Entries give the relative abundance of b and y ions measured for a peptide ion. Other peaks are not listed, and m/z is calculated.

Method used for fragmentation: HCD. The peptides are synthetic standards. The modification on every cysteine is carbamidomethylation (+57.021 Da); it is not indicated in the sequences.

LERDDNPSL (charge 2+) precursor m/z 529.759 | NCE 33
132.102=4 (y1)
219.134=3 (y2)
243.134=1 (b2)
315.148=1 (b5^2+)
316.187=13 (y3)
372.170=5 (b6^2+)
399.235=1 (b3)
420.696=4 (b7^2+)
430.230=1 (y4)
464.212=2 (b8^2+)
473.217=1 (y8^2+)
514.262=1 (b4)
629.289=15 (b5)
743.332=100 (b6)
816.385=1 (y7)
840.385=1 (b7)
927.417=6 (b8)
945.427=2 (y8)

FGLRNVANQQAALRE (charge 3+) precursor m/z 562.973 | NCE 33
148.060=12 (y1)
205.097=4 (b2)
304.162=9 (y2)
318.181=1 (b3)
344.200=6 (b6^2+)
379.719=3 (b7^2+)
417.246=19 (y3)
436.741=13 (b8^2+)
474.282=5 (b4)
488.283=57 (y4)
500.762=20 (y9^2+)
500.770=20 (b9^2+)
559.320=100 (y5)
564.799=3 (b10^2+)
588.325=12 (b5)
600.318=3 (b11^2+)
685.368=3 (y12^2+)
687.378=67 (y6)
687.394=67 (b6)
741.910=1 (y13^2+)
758.431=38 (b7)
770.421=9 (y14^2+)
770.429=9 (b14^2+)
815.437=11 (y7)
872.474=28 (b8)
929.480=11 (y8)
1000.517=9 (y9)
1000.532=9 (b9)

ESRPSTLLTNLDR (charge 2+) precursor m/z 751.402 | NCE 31
175.119=100 (y1)
373.183=30 (b3)
403.230=4 (y3)
517.273=4 (y4)
565.314=6 (y10^2+)
618.321=10 (y5)
686.881=99 (y12^2+)
731.405=8 (y6)
771.400=7 (b7)
844.489=4 (y7)
884.484=10 (b8)
945.536=7 (y8)
985.531=6 (b9)
1099.574=8 (b10)
1129.621=54 (y10)
1327.685=33 (b12)

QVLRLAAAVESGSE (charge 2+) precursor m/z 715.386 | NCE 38
148.060=85 (y1)
228.134=9 (b2)
235.092=76 (y2)
292.114=14 (y3)
341.218=6 (b3)
376.742=15 (b7^2+)
379.146=13 (y4)
412.261=16 (b8^2+)
461.795=2 (b9^2+)
497.319=15 (b4)
508.189=5 (y5)
526.317=1 (b10^2+)
610.404=7 (b5)
681.441=16 (b6)
752.478=29 (b7)
823.515=100 (b8)
922.583=45 (b9)
1051.626=44 (b10)
1089.553=4 (y11)
1138.658=8 (b11)
1195.679=11 (b12)
1202.638=6 (y12)
1282.711=1 (b13)

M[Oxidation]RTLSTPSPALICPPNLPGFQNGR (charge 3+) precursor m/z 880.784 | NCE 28
175.119=1 (y1)
232.140=1 (y2)
346.183=2 (y3)
388.196=6 (y7^2+)
444.738=1 (y8^2+)
445.724=2 (b8^2+)
474.242=2 (y4)
494.250=4 (b9^2+)
518.276=3 (b4)
529.769=24 (b10^2+)
550.286=5 (y10^2+)
586.311=28 (b11^2+)
598.812=100 (y11^2+)
605.308=3 (b5)
621.310=1 (y5)
642.853=10 (b12^2+)
678.332=3 (y6)
678.828=12 (y12^2+)
706.355=12 (b6)
722.868=7 (b13^2+)
771.394=1 (b14^2+)
775.385=33 (y7)
876.942=1 (b16^2+)
888.469=4 (y8)
890.440=13 (b8)
933.484=3 (b17^2+)
1002.512=3 (y9)
1058.530=16 (b10)
1099.564=15 (y10)
1171.614=13 (b11)
1196.617=67 (y11)
1284.698=15 (b12)
1356.648=24 (y12)
1444.729=16 (b13)
1469.732=4 (y13)

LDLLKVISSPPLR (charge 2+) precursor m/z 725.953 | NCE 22
175.119=9 (y1)
342.202=40 (b3)
455.286=49 (b4)
482.309=97 (y4)
498.814=28 (y9^2+)
555.356=17 (y10^2+)
569.341=39 (y5)
583.381=23 (b5)
611.898=82 (y11^2+)
656.373=67 (y6)
682.450=75 (b6)
769.457=97 (y7)
795.534=49 (b7)
868.525=100 (y8)
882.566=33 (b8)
969.598=56 (b9)
996.620=34 (y9)

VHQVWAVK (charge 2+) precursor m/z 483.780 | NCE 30
147.113=70 (y1)
237.135=61 (b2)
246.181=17 (y2)
317.218=8 (y3)
365.193=17 (b3)
434.245=100 (y7^2+)
464.262=8 (b4)
503.298=13 (y4)
602.366=15 (y5)
650.341=4 (b5)
721.378=32 (b6)
730.425=50 (y6)
820.446=4 (b7)